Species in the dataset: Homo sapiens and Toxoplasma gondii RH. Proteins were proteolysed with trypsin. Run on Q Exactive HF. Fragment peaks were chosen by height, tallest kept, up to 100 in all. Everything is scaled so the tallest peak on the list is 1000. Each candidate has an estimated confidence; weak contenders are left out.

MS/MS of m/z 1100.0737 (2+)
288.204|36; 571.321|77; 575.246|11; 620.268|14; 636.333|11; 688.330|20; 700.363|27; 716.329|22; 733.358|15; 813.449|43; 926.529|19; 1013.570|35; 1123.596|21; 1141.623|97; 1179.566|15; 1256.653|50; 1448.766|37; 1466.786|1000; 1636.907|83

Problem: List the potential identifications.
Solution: GNVYEGIPLDQSILEPADLR (0.99)

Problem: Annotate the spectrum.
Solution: y(13) = 1466.786 | y(10) = 1141.623 | y(15) = 1636.907 | y(5) = 571.321 | y(11) = 1256.653 | y(7) = 813.449 | y(13)-18 = 1448.766 | y(2) = 288.204 | y(9) = 1013.570 | y(6) = 700.363 | b(7)-17 = 716.329 | y(8) = 926.529 | b(7) = 733.358 | b(6) = 620.268

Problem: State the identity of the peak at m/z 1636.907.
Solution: m/z 1636.907 is labelled y(15), which refers to the last 15 residues (GIPLDQSILEPADLR), charge 1+.

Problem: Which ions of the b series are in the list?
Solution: b6 and b7.

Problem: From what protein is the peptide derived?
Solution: Mitochondrial-processing peptidase alpha subunit, putative (BN1205_046660, B9PUJ6, Toxoplasma gondii), residues 103 to 122.